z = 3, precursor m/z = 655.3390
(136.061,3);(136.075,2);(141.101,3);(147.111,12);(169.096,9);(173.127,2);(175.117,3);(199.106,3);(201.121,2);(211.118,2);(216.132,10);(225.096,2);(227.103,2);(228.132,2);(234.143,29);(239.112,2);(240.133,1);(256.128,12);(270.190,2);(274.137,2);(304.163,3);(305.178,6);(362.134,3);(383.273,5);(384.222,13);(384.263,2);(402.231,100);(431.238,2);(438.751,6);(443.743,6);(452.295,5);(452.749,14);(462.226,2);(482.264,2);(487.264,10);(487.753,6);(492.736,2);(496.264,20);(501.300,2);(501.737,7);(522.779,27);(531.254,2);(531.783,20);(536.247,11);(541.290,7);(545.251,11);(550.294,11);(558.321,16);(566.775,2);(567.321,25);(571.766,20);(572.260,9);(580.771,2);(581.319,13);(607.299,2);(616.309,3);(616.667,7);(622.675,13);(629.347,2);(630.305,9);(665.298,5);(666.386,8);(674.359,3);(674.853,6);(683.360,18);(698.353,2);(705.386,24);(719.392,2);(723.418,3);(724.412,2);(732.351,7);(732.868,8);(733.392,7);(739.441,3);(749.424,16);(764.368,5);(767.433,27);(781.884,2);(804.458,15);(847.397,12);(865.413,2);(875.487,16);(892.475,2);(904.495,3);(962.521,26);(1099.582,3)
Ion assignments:
m/z 402.231: y4
m/z 234.143: y2
m/z 767.433: b7-98
m/z 962.521: y10
m/z 567.321: b5-98
m/z 705.386: y7
m/z 496.264: b9-98^2
m/z 531.783: b10-98^2
m/z 571.766: b10-18^2
m/z 683.360: b13-98^2
m/z 558.321: y6
m/z 875.487: y9
m/z 804.458: y8
m/z 452.749: b8-98^2
m/z 622.675: precursor-98^3
m/z 384.222: y4-18
m/z 581.319: b11-98^2
m/z 847.397: b7-18
m/z 256.128: internal PAS
m/z 147.111: y1
m/z 536.247: b9-18^2
m/z 545.251: b9^2
m/z 550.294: y11^2
m/z 216.132: y2-18
m/z 572.260: b10-17^2
m/z 169.096: internal PA
m/z 630.305: b11^2
m/z 666.386: b6-98
m/z 501.737: b8^2
m/z 541.290: y6-17
m/z 732.351: b13^2
m/z 305.178: y3
m/z 452.295: b4-98
m/z 665.298: b5
m/z 764.368: b6
m/z 383.273: b3
m/z 141.101: internal PA-28
m/z 304.163: internal VFG
m/z 904.495: b8-98
m/z 1099.582: y11
m/z 580.771: b10^2
m/z 225.096: internal HS
m/z 173.127: internal VT-28
m/z 239.112: internal TH
m/z 865.413: b7
m/z 492.736: b8-18^2
m/z 201.121: internal VT
m/z 270.190: b2
m/z 781.884: b14^2
m/z 501.300: y5
m/z 211.118: internal TH-28
Top hit: RILS(ph)DVTHSAVFGVPASK (prob. 99%)
Modified residues: phosphorylation on S4
Chemical formula: C84H139N24O28P
Theoretical neutral mass: 1962.9928 Da
Mass error: +1.2 ppm
Share of listed intensity explained: 80%
Order not fixed by the main ion series: R1-I2, S4-D5

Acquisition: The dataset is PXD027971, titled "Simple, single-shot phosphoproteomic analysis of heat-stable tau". Organisms in this study: Macaca mulatta and Rattus norvegicus. Experimental condition: material: dorsolateral prefrontal cortex; time: 25.3 years of age; age group: aged; extract: heat-stable fraction, TiO2 phosphopeptide enrichment. The peptides result from digestion with trypsin. Acquired on Q Exactive.